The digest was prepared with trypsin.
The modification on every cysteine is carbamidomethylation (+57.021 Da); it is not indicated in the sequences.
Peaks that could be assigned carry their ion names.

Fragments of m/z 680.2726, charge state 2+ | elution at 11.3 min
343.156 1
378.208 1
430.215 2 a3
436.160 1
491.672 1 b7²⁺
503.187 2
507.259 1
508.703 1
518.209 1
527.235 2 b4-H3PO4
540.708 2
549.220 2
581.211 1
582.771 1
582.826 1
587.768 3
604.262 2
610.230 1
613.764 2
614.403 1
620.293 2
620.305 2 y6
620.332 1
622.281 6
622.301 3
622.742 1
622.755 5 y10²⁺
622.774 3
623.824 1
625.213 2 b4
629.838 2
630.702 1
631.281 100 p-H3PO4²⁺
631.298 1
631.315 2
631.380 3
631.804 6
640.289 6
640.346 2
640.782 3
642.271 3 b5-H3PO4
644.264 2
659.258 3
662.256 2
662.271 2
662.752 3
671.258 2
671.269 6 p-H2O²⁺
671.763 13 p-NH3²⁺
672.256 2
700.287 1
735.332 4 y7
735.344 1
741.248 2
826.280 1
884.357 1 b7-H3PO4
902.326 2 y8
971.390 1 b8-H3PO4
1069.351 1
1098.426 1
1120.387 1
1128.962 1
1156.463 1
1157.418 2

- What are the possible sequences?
  DRWS[Phospho]DNQSSGK (prob. 0.99)

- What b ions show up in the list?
  b4 and b7.

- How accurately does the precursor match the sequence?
  The computed m/z is 680.2699; the error is therefore +4.0 ppm.